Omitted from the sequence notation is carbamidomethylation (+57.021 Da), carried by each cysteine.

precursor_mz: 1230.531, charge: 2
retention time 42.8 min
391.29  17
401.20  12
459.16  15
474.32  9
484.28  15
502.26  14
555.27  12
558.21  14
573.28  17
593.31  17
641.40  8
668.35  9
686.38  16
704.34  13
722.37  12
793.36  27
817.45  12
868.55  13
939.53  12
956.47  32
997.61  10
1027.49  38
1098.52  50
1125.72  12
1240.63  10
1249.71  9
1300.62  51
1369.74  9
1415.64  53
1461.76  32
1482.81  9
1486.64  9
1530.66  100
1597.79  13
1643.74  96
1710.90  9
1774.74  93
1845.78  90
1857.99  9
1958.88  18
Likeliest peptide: IGDDTLAMLDDAMAAYAESDSER
Match probability: 99%
Other candidates: none close
Mods: none
Theoretical neutral mass: 2459.0468 Da
Share of listed intensity explained: 80%
Bonds covered: 15 of 22
Precursor neutral mass: 2459.047 Da
Stretches of unproven order: I1-D4, A12-M13, S19-D20, S21-R23
Explained peaks: y3 = 391.29 | b4 = 401.20 | a5 = 474.32 | b5-18 = 484.28 | b5 = 502.26 | y5 = 593.31 | b7-18 = 668.35 | b7 = 686.38 | y6-18 = 704.34 | y6 = 722.37 | y7 = 793.36 | b8 = 817.45 | y8 = 956.47 | y9 = 1027.49 | y10 = 1098.52 | y12 = 1300.62 | y13 = 1415.64 | b15-18 = 1486.64 | y14 = 1530.66 | y15 = 1643.74 | a17 = 1710.90 | y16 = 1774.74 | y17 = 1845.78 | y18 = 1958.88

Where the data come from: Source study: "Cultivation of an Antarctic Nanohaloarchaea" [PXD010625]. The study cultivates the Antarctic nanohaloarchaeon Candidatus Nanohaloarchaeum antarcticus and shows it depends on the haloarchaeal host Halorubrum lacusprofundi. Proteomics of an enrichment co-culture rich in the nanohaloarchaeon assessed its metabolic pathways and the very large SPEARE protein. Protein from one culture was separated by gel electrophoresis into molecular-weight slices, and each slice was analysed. Sample conditions: run type: fraction series; organism: Candidatus Nanohaloarchaeum antarcticus with Halorubrum lacusprofundi (enrichment co-culture); material: cells (whole cell protein extract); extract: SDS-PAGE gel slice, in-gel trypsin digest; fraction: gel slice below 52 kDa. Protein digestion was performed with trypsin. Acquisition was done on Orbitrap Fusion Lumos. Expect fragment mass errors of up to 0.5 m/z.